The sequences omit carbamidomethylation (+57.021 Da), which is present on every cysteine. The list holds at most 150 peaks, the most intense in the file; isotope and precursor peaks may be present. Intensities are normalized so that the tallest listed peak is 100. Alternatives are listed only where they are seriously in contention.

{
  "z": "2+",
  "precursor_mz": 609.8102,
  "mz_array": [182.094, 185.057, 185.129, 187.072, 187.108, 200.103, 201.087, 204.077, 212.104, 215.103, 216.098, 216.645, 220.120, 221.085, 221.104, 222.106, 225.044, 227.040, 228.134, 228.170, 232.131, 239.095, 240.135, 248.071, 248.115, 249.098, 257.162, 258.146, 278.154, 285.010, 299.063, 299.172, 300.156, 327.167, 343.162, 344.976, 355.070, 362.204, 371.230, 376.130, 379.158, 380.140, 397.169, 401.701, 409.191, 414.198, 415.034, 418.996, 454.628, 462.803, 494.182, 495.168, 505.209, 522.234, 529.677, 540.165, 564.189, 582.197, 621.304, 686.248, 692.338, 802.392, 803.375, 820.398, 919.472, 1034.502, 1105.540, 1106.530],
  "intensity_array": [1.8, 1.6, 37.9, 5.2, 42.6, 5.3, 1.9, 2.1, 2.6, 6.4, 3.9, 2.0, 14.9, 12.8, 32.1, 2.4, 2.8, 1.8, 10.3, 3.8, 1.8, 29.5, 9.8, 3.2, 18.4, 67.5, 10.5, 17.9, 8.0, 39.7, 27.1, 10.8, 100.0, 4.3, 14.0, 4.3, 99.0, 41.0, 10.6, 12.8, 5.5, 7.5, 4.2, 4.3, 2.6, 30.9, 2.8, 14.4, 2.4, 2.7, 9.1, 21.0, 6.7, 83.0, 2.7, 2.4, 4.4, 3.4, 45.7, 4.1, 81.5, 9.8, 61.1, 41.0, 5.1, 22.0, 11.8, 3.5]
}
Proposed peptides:
  LADVQAVCSQK: 99%
Modifications: only the fixed ones
Molecular formula: C50H87N15O18S
Calculated monoisotopic mass: 1217.6074 Da
Precursor mass error: -1.3 ppm
Protein's organism: Bos taurus
Measured neutral mass: 1217.606 Da
Termini: one end was not made by the enzyme
Stretches of unproven order: S9-K11
Marked peaks:
y3: 362.204
y4: 522.234
y5: 621.304
y6: 692.338
y7: 820.398
y8: 919.472
y9: 1034.502
y10: 1105.540
b2: 185.129
b3: 300.156
y2-H2O: 257.162
y2-NH3: 258.146
y4-NH3: 505.209
y7-H2O: 802.392
y7-NH3: 803.375
y7-H2O^2: 401.701
internal-AD: 187.072
internal-DV-CO: 187.108
internal-QA: 200.103
internal-DV: 215.103
internal-SQ: 216.098
internal-VQ: 228.134
internal-CS: 248.071
internal-VQA: 299.172
internal-DVQ: 343.162
internal-CSQ: 376.130
internal-ADVQ: 414.198

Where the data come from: The sample originates from Homo sapiens. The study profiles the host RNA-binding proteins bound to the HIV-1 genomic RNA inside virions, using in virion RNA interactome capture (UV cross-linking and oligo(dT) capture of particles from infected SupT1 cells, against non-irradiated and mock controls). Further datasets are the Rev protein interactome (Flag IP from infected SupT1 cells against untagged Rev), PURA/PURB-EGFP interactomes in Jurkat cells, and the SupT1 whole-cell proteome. The enzyme used for digestion was trypsin. The measurements were made on Q Exactive. Fragment m/z values are singly charged equivalents where a charge could be assigned, and as recorded otherwise.